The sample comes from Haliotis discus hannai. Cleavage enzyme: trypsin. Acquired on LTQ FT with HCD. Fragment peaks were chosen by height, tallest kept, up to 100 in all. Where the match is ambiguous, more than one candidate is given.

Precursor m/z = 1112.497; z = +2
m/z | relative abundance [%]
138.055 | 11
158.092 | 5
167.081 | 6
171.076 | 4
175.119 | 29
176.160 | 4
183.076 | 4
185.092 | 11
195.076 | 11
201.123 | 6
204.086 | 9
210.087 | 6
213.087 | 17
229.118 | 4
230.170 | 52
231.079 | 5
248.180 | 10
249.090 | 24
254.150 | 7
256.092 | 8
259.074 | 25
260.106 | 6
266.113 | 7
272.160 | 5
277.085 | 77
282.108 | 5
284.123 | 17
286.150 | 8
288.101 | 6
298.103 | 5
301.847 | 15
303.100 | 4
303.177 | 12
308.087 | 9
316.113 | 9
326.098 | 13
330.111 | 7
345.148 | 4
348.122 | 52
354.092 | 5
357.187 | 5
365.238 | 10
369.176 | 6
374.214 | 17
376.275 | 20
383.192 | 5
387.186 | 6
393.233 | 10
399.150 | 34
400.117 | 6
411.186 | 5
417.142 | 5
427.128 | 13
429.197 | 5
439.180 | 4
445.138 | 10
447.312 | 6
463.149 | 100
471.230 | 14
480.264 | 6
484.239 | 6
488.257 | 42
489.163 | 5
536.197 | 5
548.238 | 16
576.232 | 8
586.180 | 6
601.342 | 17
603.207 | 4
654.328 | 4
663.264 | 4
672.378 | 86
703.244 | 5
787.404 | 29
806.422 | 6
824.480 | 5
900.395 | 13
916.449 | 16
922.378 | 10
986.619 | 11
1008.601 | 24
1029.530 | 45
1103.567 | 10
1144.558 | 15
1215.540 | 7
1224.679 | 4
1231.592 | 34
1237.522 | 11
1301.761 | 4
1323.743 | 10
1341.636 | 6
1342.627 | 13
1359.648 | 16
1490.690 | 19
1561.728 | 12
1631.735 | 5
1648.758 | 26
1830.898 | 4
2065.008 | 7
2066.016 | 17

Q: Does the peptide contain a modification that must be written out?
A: Yes. Reportable: oxidation on M1.

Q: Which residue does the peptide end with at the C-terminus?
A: That is arginine (R).

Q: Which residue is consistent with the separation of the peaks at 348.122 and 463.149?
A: The step is 115.027; aspartate (D) has residue mass 115.027 and matches it.

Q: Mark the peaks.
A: 175.119 y_1, 303.177 y_2, 374.214 y_3, 488.257 y_4, 601.342 y_5, 672.378 y_6, 787.404 y_7, 916.449 y_8, 1029.530 y_9, 1144.558 y_10, 1231.592 y_11, 1359.648 y_12, 1490.690 y_13, 1561.728 y_14, 1648.758 y_15, 277.085 b_2, 348.122 b_3, 463.149 b_4, 576.232 b_5, 663.264 b_6, 158.092 y_1-NH3, 286.150 y_2-NH3, 357.187 y_3-NH3, 471.230 y_4-NH3, 1341.636 y_12-H2O, 1342.627 y_12-NH3, 1631.735 y_15-NH3, 213.087 b_2-CH4SO, 259.074 b_2-H2O, 284.123 b_3-CH4SO, 330.111 b_3-H2O, 399.150 b_4-CH4SO, 445.138 b_4-H2O, 249.090 a_2, 548.238 a_5, 201.123 IS internal, 229.118 DI internal, 254.150 ISA-H2O internal, 260.106 MQ internal, 272.160 ISA internal, 298.103 EAD-H2O internal, 316.113 EAD internal, 387.186 ADIS internal, 429.197 EADI internal

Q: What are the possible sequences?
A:
- M(ox)EADISAMQSDLEDAINAQR, 99%

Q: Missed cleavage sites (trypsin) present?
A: No missed cleavages.